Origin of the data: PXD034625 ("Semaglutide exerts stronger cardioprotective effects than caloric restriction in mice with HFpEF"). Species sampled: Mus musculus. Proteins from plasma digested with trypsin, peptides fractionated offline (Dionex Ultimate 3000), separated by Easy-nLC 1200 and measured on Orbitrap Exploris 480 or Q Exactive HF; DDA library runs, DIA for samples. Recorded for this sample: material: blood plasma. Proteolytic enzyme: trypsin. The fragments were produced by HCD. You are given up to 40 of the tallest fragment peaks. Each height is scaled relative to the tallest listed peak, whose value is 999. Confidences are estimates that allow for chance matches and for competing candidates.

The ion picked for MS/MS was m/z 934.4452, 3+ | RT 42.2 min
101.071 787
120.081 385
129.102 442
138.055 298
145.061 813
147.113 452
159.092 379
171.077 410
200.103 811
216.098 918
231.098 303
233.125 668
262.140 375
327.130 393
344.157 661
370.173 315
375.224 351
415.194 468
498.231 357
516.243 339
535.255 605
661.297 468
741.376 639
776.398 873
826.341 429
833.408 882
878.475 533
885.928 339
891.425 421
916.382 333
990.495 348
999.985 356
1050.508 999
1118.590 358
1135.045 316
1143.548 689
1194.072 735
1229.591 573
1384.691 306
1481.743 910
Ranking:
* SGAQATWTEVSW[Oxidation]PHEKVDGALC[Carbamidomethyl]LDK (favoured)
Observed mass: 2800.314 Da
Ions assigned: 1050.508 (y18 2+) | 216.098 (b3) | 1481.743 (y13) | 833.408 (y14-H2O 2+) | 776.398 (y7) | 145.061 (b2) | 200.103 (internal AQ) | 101.071 (imm Q) | 1194.072 (y20 2+) | 1143.548 (y19 2+) | 344.157 (b4) | 741.376 (y13 2+) | 535.255 (y4) | 1229.591 (y21 2+) | 415.194 (b5) | 147.113 (y1) | 129.102 (y1-H2O) | 891.425 (y8) | 327.130 (b4-NH3) | 159.092 (imm W) | 262.140 (y2) | 1118.590 (y10) | 498.231 (b6-H2O) | 999.985 (y17 2+) | 375.224 (y3) | 990.495 (y9) | 885.928 (y15 2+) | 516.243 (b6) | 1135.045 (y19-NH3 2+) | 1384.691 (y12) | 231.098 (internal TE)